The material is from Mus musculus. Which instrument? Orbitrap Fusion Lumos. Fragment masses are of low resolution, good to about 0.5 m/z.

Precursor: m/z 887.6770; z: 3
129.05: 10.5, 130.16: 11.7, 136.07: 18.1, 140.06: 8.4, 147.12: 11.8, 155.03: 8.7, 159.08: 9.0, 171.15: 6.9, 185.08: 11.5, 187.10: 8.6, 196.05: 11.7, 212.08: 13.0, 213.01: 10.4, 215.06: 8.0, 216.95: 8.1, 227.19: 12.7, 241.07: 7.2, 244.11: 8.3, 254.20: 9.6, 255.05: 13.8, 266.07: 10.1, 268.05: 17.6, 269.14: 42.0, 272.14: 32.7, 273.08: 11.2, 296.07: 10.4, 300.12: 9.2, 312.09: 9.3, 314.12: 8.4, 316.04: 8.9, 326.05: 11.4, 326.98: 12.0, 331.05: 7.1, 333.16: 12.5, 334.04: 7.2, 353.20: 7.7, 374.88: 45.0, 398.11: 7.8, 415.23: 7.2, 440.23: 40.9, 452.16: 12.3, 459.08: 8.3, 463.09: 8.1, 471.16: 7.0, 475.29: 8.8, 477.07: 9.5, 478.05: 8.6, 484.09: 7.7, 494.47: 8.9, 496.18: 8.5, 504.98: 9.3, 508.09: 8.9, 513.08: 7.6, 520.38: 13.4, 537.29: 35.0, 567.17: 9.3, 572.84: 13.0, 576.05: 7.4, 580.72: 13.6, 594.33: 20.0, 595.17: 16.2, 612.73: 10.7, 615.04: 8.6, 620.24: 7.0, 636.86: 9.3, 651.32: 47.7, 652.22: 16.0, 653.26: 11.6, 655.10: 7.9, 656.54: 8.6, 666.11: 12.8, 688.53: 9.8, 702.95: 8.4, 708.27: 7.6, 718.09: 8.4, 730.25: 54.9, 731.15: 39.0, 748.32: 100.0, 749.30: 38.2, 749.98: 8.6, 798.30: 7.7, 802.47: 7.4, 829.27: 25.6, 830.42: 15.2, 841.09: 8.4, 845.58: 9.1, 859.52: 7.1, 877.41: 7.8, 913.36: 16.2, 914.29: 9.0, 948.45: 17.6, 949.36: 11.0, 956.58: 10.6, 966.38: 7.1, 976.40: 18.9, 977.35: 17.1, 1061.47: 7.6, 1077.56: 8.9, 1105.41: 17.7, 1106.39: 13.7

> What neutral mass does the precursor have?
Taking the proton mass 1.00728 off the m/z and then multiplying by 3 gives 2660.009 Da.

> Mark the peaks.
y2 +PR = 272.14, y4 +PA = 440.23, y5 +P = 537.29, y5^2 = 269.14, y6 +G = 594.33, y7 +G = 651.32, y8 +P = 748.32, y8^2 = 374.88, y9 +E = 877.41, y11^2 +DS[+79.9663] = 580.72, y17^2 = 966.38, b2 +[-17.0265]-QR = 268.05, b4 +PS = 452.16, b6 +YD = 730.25, b7 +V = 829.27, b7^2 = 415.23, b8 +F = 976.40, y2-NH3 = 255.05, y9-H2O = 859.52, y11-H3PO4 = 1061.47, b12-H3PO4^2 = 702.95, a8 or b15-H2O^2 = 948.45, b9 or y19^2 = 1105.41, immonium Y = 136.07, y7 M+1 = 652.22, y8 M+1 = 749.30, b7 M+1 = 830.42

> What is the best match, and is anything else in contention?
[-17.0265]-QRPSYDVFEDS[+79.9663]DDS[+79.9663]EPGGPPAPR [99%]